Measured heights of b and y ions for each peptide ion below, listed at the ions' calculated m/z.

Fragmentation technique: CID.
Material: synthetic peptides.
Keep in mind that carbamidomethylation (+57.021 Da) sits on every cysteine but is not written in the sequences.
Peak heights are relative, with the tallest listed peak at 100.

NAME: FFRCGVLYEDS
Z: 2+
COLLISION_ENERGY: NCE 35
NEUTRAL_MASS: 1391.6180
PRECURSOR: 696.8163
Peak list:
Mz=221.077 rel=4 ion=y2+
Mz=295.144 rel=3 ion=b2+
Mz=350.119 rel=9 ion=y3+
Mz=440.729 rel=1 ion=b7++
Mz=451.245 rel=13 ion=b3+
Mz=513.183 rel=33 ion=y4+
Mz=522.260 rel=21 ion=b8++
Mz=549.748 rel=2 ion=y9++
Mz=586.781 rel=56 ion=b9++
Mz=611.276 rel=5 ion=b4+
Mz=623.282 rel=4 ion=y10++
Mz=626.267 rel=25 ion=y5+
Mz=644.295 rel=100 ion=b10++
Mz=668.297 rel=29 ion=b5+
Mz=725.335 rel=2 ion=y6+
Mz=767.366 rel=65 ion=b6+
Mz=782.357 rel=2 ion=y7+
Mz=880.450 rel=100 ion=b7+
Mz=942.387 rel=10 ion=y8+
Mz=1043.513 rel=74 ion=b8+
Mz=1098.488 rel=12 ion=y9+
Mz=1172.556 rel=20 ion=b9+

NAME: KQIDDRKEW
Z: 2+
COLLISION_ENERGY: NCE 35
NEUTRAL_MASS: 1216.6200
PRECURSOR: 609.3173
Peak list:
Mz=205.097 rel=3 ion=y1+
Mz=257.161 rel=3 ion=b2+
Mz=370.245 rel=5 ion=b3+
Mz=442.751 rel=8 ion=b7++
Mz=462.235 rel=2 ion=y3+
Mz=481.241 rel=2 ion=y7++
Mz=485.272 rel=22 ion=b4+
Mz=507.272 rel=48 ion=b8++
Mz=545.270 rel=35 ion=y8++
Mz=600.299 rel=100 ion=b5+
Mz=618.336 rel=17 ion=y4+
Mz=733.363 rel=28 ion=y5+
Mz=756.400 rel=6 ion=b6+
Mz=848.390 rel=17 ion=y6+
Mz=884.495 rel=6 ion=b7+
Mz=961.474 rel=29 ion=y7+
Mz=1013.537 rel=2 ion=b8+
Mz=1089.532 rel=15 ion=y8+

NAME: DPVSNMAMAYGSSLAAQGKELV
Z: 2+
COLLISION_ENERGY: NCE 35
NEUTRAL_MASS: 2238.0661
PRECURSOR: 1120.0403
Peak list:
Mz=399.187 rel=2 ion=b4+
Mz=488.308 rel=3 ion=y4+
Mz=513.230 rel=2 ion=b5+
Mz=545.329 rel=19 ion=y5+
Mz=644.271 rel=9 ion=b6+
Mz=673.388 rel=7 ion=y6+
Mz=697.370 rel=2 ion=y14++
Mz=715.308 rel=13 ion=b7+
Mz=744.425 rel=21 ion=y7+
Mz=798.409 rel=2 ion=y16++
Mz=815.462 rel=20 ion=y8+
Mz=846.348 rel=14 ion=b8+
Mz=863.929 rel=1 ion=y17++
Mz=917.386 rel=24 ion=b9+
Mz=920.950 rel=2 ion=y18++
Mz=928.546 rel=8 ion=y9+
Mz=940.438 rel=1 ion=b19++
Mz=964.466 rel=5 ion=y19++
Mz=1004.959 rel=49 ion=b20++
Mz=1014.000 rel=2 ion=y20++
Mz=1015.578 rel=13 ion=y10+
Mz=1061.501 rel=100 ion=b21++
Mz=1062.527 rel=35 ion=y21++
Mz=1080.449 rel=33 ion=b10+
Mz=1102.610 rel=32 ion=y11+
Mz=1137.470 rel=4 ion=b11+
Mz=1159.632 rel=42 ion=y12+
Mz=1224.502 rel=7 ion=b12+
Mz=1311.534 rel=4 ion=b13+
Mz=1322.695 rel=31 ion=y13+
Mz=1393.732 rel=25 ion=y14+
Mz=1424.618 rel=7 ion=b14+
Mz=1495.656 rel=15 ion=b15+
Mz=1524.773 rel=14 ion=y15+
Mz=1566.693 rel=12 ion=b16+
Mz=1595.810 rel=10 ion=y16+
Mz=1694.751 rel=12 ion=b17+
Mz=1726.850 rel=4 ion=y17+
Mz=1751.773 rel=2 ion=b18+
Mz=1840.893 rel=2 ion=y18+
Mz=1879.868 rel=1 ion=b19+
Mz=1927.925 rel=3 ion=y19+

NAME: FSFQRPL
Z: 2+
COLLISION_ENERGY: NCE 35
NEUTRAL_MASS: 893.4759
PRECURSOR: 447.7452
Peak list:
Mz=229.155 rel=20 ion=y2+
Mz=235.108 rel=39 ion=b2+
Mz=330.695 rel=61 ion=y5++
Mz=333.672 rel=3 ion=b5++
Mz=374.211 rel=5 ion=y6++
Mz=382.176 rel=16 ion=b3+
Mz=385.256 rel=35 ion=y3+
Mz=510.235 rel=10 ion=b4+
Mz=513.314 rel=44 ion=y4+
Mz=660.383 rel=100 ion=y5+
Mz=666.336 rel=19 ion=b5+
Mz=747.415 rel=21 ion=y6+
Mz=763.389 rel=2 ion=b6+

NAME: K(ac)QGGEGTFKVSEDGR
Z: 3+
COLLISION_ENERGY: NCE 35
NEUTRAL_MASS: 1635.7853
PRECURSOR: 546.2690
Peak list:
Mz=232.140 rel=15 ion=y2+
Mz=282.125 rel=3 ion=y5++
Mz=299.171 rel=13 ion=b2+
Mz=300.143 rel=2 ion=b6++
Mz=347.167 rel=3 ion=y3+
Mz=356.193 rel=1 ion=b3+
Mz=395.706 rel=2 ion=y7++
Mz=413.214 rel=1 ion=b4+
Mz=469.241 rel=1 ion=y8++
Mz=476.210 rel=2 ion=y4+
Mz=519.764 rel=2 ion=y9++
Mz=537.783 rel=11 ion=b10++
Mz=563.242 rel=10 ion=y5+
Mz=581.299 rel=1 ion=b11++
Mz=641.307 rel=5 ion=y12++
Mz=662.310 rel=11 ion=y6+
Mz=669.818 rel=100 ion=y13++
Mz=700.326 rel=1 ion=b7+
Mz=703.333 rel=20 ion=b13++
Mz=733.847 rel=5 ion=y14++
Mz=790.405 rel=2 ion=y7+
Mz=847.394 rel=2 ion=b8+
Mz=975.489 rel=1 ion=b9+

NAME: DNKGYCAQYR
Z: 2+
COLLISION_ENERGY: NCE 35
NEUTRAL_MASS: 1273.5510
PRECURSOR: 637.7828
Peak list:
Mz=338.182 rel=5 ion=y2+
Mz=358.172 rel=3 ion=b3+
Mz=415.194 rel=4 ion=b4+
Mz=466.241 rel=5 ion=y3+
Mz=523.248 rel=41 ion=y8++
Mz=537.278 rel=9 ion=y4+
Mz=550.727 rel=2 ion=b9++
Mz=578.257 rel=7 ion=b5+
Mz=580.269 rel=100 ion=y9++
Mz=697.309 rel=27 ion=y5+
Mz=738.288 rel=2 ion=b6+
Mz=809.325 rel=1 ion=b7+
Mz=860.372 rel=19 ion=y6+
Mz=917.393 rel=91 ion=y7+
Mz=937.383 rel=1 ion=b8+
Mz=1045.488 rel=2 ion=y8+
Mz=1100.447 rel=2 ion=b9+

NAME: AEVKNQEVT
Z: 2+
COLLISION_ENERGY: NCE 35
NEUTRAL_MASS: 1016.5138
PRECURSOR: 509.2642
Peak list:
Mz=201.087 rel=9 ion=b2+
Mz=219.134 rel=5 ion=y2+
Mz=300.155 rel=5 ion=b3+
Mz=348.177 rel=2 ion=y3+
Mz=400.201 rel=17 ion=b7++
Mz=409.224 rel=2 ion=y7++
Mz=428.250 rel=2 ion=b4+
Mz=449.735 rel=100 ion=b8++
Mz=476.235 rel=1 ion=y4+
Mz=590.278 rel=2 ion=y5+
Mz=670.352 rel=4 ion=b6+
Mz=718.373 rel=9 ion=y6+
Mz=799.394 rel=24 ion=b7+
Mz=817.441 rel=13 ion=y7+
Mz=898.463 rel=15 ion=b8+

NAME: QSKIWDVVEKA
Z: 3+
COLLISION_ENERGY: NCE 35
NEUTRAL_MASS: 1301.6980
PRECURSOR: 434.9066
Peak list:
Mz=218.150 rel=4 ion=y2+
Mz=223.634 rel=5 ion=y4++
Mz=273.168 rel=5 ion=y5++
Mz=322.182 rel=2 ion=b5++
Mz=330.682 rel=2 ion=y6++
Mz=344.193 rel=1 ion=b3+
Mz=347.193 rel=14 ion=y3+
Mz=379.695 rel=5 ion=b6++
Mz=423.721 rel=4 ion=y7++
Mz=429.229 rel=100 ion=b7++
Mz=446.261 rel=33 ion=y4+
Mz=457.277 rel=1 ion=b4+
Mz=478.764 rel=2 ion=b8++
Mz=480.263 rel=2 ion=y8++
Mz=543.285 rel=3 ion=b9++
Mz=544.311 rel=6 ion=y9++
Mz=545.329 rel=16 ion=y5+
Mz=587.827 rel=6 ion=y10++
Mz=607.332 rel=2 ion=b10++
Mz=643.356 rel=57 ion=b5+
Mz=660.356 rel=6 ion=y6+
Mz=758.383 rel=3 ion=b6+

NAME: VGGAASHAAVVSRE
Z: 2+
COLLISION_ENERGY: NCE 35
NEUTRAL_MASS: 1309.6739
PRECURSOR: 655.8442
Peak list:
Mz=214.119 rel=2 ion=b3+
Mz=285.156 rel=4 ion=b4+
Mz=304.162 rel=5 ion=y2+
Mz=326.164 rel=3 ion=b8++
Mz=356.193 rel=5 ion=b5+
Mz=361.683 rel=2 ion=b9++
Mz=391.194 rel=29 ion=y3+
Mz=434.735 rel=15 ion=y8++
Mz=443.225 rel=2 ion=b6+
Mz=460.751 rel=2 ion=b11++
Mz=478.251 rel=13 ion=y9++
Mz=490.262 rel=59 ion=y4+
Mz=504.267 rel=2 ion=b12++
Mz=513.770 rel=20 ion=y10++
Mz=549.289 rel=12 ion=y11++
Mz=577.799 rel=48 ion=y12++
Mz=580.284 rel=35 ion=b7+
Mz=582.318 rel=47 ion=b13++
Mz=589.330 rel=40 ion=y5+
Mz=606.310 rel=56 ion=y13++
Mz=660.367 rel=23 ion=y6+
Mz=722.358 rel=28 ion=b9+
Mz=731.405 rel=100 ion=y7+
Mz=821.426 rel=50 ion=b10+
Mz=868.464 rel=70 ion=y8+
Mz=920.495 rel=31 ion=b11+
Mz=955.496 rel=67 ion=y9+
Mz=1007.527 rel=4 ion=b12+
Mz=1026.533 rel=22 ion=y10+

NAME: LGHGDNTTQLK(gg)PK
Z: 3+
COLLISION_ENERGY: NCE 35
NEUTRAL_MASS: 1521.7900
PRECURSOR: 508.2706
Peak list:
Mz=243.655 rel=5 ion=y3++
Mz=244.166 rel=54 ion=y2+
Mz=300.197 rel=8 ion=y4++
Mz=308.172 rel=4 ion=b3+
Mz=348.159 rel=6 ion=b7++
Mz=364.227 rel=13 ion=y5++
Mz=365.193 rel=7 ion=b4+
Mz=398.683 rel=23 ion=b8++
Mz=414.751 rel=27 ion=y6++
Mz=462.712 rel=45 ion=b9++
Mz=465.274 rel=5 ion=y7++
Mz=480.220 rel=7 ion=b5+
Mz=486.303 rel=70 ion=y3+
Mz=519.254 rel=12 ion=b10++
Mz=522.296 rel=3 ion=y8++
Mz=579.809 rel=1 ion=y9++
Mz=594.263 rel=6 ion=b6+
Mz=599.388 rel=87 ion=y4+
Mz=608.320 rel=5 ion=y10++
Mz=640.323 rel=62 ion=b11++
Mz=676.849 rel=2 ion=y11++
Mz=688.849 rel=4 ion=b12++
Mz=695.311 rel=19 ion=b7+
Mz=705.360 rel=11 ion=y12++
Mz=727.446 rel=100 ion=y5+
Mz=796.358 rel=14 ion=b8+
Mz=828.494 rel=7 ion=y6+
Mz=924.417 rel=11 ion=b9+
Mz=1037.501 rel=4 ion=b10+

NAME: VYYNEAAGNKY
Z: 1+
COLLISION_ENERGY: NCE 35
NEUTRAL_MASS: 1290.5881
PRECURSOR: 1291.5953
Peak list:
Mz=424.219 rel=5 ion=y3+
Mz=426.202 rel=4 ion=b3+
Mz=481.241 rel=15 ion=y4+
Mz=540.245 rel=7 ion=b4+
Mz=552.278 rel=48 ion=y5+
Mz=623.315 rel=58 ion=y6+
Mz=669.288 rel=18 ion=b5+
Mz=740.325 rel=23 ion=b6+
Mz=752.357 rel=32 ion=y7+
Mz=811.362 rel=27 ion=b7+
Mz=866.400 rel=53 ion=y8+
Mz=868.384 rel=17 ion=b8+
Mz=982.427 rel=45 ion=b9+
Mz=1029.464 rel=78 ion=y9+
Mz=1110.521 rel=100 ion=b10+
Mz=1192.527 rel=12 ion=y10+

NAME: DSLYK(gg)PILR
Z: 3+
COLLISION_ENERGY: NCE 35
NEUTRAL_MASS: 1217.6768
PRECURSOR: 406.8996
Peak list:
Mz=175.119 rel=6 ion=y1+
Mz=201.147 rel=2 ion=y3++
Mz=203.066 rel=6 ion=b2+
Mz=249.674 rel=48 ion=y4++
Mz=288.203 rel=12 ion=y2+
Mz=316.150 rel=7 ion=b3+
Mz=361.179 rel=80 ion=b5++
Mz=370.742 rel=17 ion=y5++
Mz=401.287 rel=6 ion=y3+
Mz=452.274 rel=36 ion=y6++
Mz=466.248 rel=3 ion=b7++
Mz=479.214 rel=14 ion=b4+
Mz=498.340 rel=100 ion=y4+
Mz=508.816 rel=25 ion=y7++
Mz=522.790 rel=2 ion=b8++
Mz=552.332 rel=5 ion=y8++
Mz=721.352 rel=12 ion=b5+

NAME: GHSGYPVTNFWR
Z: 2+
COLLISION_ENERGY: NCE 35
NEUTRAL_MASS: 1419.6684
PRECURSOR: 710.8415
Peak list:
Mz=282.120 rel=6 ion=b3+
Mz=361.198 rel=4 ion=y2+
Mz=457.212 rel=2 ion=b9++
Mz=502.204 rel=57 ion=b5+
Mz=508.267 rel=4 ion=y3+
Mz=599.257 rel=6 ion=b6+
Mz=622.310 rel=8 ion=y4+
Mz=623.786 rel=2 ion=b11++
Mz=682.331 rel=9 ion=y11++
Mz=698.326 rel=6 ion=b7+
Mz=723.357 rel=8 ion=y5+
Mz=799.373 rel=2 ion=b8+
Mz=913.416 rel=2 ion=b9+
Mz=919.478 rel=100 ion=y7+
Mz=1060.485 rel=4 ion=b10+
Mz=1082.542 rel=6 ion=y8+
Mz=1139.563 rel=28 ion=y9+
Mz=1226.595 rel=38 ion=y10+
Mz=1246.564 rel=2 ion=b11+

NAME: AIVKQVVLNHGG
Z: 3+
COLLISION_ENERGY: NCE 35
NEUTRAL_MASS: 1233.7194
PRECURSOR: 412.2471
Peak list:
Mz=185.128 rel=10 ion=b2+
Mz=249.127 rel=10 ion=y5++
Mz=270.120 rel=2 ion=y3+
Mz=284.197 rel=2 ion=b3+
Mz=298.661 rel=8 ion=y6++
Mz=320.213 rel=10 ion=b6++
Mz=348.195 rel=2 ion=y7++
Mz=369.747 rel=48 ion=b7++
Mz=384.163 rel=17 ion=y4+
Mz=426.289 rel=8 ion=b8++
Mz=476.272 rel=4 ion=y9++
Mz=483.311 rel=2 ion=b9++
Mz=497.247 rel=100 ion=y5+
Mz=525.806 rel=71 ion=y10++
Mz=540.350 rel=5 ion=b5+
Mz=551.840 rel=2 ion=b10++
Mz=582.348 rel=2 ion=y11++
Mz=596.315 rel=10 ion=y6+
Mz=639.419 rel=47 ion=b6+
Mz=738.487 rel=8 ion=b7+